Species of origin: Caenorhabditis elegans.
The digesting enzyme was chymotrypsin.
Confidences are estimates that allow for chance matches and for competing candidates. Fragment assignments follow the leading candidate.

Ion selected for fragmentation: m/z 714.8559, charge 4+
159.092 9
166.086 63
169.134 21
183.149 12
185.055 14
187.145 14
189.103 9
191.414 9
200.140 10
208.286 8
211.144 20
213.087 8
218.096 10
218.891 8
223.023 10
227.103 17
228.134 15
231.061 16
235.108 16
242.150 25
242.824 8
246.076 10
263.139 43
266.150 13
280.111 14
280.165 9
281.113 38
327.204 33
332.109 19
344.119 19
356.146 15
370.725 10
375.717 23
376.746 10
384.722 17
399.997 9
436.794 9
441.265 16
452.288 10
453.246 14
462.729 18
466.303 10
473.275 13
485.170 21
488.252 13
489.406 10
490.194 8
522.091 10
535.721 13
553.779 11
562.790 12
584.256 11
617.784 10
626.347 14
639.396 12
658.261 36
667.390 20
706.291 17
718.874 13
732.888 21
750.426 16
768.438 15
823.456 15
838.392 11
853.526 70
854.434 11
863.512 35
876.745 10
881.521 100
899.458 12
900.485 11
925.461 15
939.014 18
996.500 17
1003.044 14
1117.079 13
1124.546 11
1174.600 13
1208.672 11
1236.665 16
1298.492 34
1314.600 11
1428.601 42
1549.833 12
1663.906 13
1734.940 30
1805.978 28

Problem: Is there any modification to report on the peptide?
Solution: The answer is no.

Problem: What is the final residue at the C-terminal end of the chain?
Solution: F, phenylalanine.

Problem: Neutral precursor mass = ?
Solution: M = (m/z − 1.00728) × 4 = 2855.394 Da.

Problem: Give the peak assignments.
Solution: y1 = 166.086, y2 = 281.113, int NND = 344.119, int PEE = 356.146, b7-H2O++ = 375.717, b7++ = 384.722, b8++ = 441.265, int PEEVE = 584.256, b18+++ = 626.347, a6 = 639.396, b6 = 667.390, b13++ = 732.888, b7-H2O = 750.426, b7 = 768.438, b15-H2O++ = 823.456, a8 = 853.526, b8-H2O = 863.512, b8 = 881.521, b18++ = 939.014, b19++ = 1003.044, b21++ = 1117.079, b22++ = 1174.600, a11 = 1208.672, b11 = 1236.665, b15 = 1663.906, b16 = 1734.940, b17 = 1805.978

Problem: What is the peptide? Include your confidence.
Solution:
- DRKGPLTIPEEVEKAAAAQNNDLDDF | very high

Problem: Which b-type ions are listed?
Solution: b6, b7, b8, b11, b13, b15, b16, b17, b18, b19, b21 and b22.

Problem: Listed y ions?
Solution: y1 and y2.